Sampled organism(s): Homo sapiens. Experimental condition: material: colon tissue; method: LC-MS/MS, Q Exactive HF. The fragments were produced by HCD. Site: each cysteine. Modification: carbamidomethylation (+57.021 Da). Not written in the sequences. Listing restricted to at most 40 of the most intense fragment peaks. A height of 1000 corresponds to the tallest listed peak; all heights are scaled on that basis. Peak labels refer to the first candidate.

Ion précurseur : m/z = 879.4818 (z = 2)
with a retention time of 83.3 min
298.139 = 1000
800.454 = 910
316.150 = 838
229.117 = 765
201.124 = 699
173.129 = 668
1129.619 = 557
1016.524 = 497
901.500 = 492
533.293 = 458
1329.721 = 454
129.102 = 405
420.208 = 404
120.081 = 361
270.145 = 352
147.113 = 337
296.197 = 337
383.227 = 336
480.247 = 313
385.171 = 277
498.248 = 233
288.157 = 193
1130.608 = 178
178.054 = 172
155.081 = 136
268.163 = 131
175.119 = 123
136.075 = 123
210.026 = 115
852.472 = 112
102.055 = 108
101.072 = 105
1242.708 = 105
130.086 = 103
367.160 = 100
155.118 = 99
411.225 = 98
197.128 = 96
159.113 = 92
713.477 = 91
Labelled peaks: 147.113 (y1), 420.208 (y4), 533.293 (y5), 800.454 (y8), 901.500 (y9), 1016.524 (y10), 1129.619 (y11), 1329.721 (y13), 229.117 (b2), 316.150 (b3), 129.102 (y1-H2O), 130.086 (y1-NH3), 298.139 (b3-H2O), 411.225 (b4-H2O), 201.124 (a2), 288.157 (a3), 155.081 (internal PG), 268.163 (internal PGI), 102.055 (immonium E)
Proposed peptide: LDSISIIDTPGILSGEK
Chance of being right: 99%
Other contenders: -
Elemental formula: C77H132N18O28 | Error: +1.8 ppm | Explained intensity: 66% | Cleavages seen: 10 of 16 | Precursor neutral mass: 1756.949 Da | Order not shown by the fragments: L1-D2, S5-I6, P10-I12, S14-E16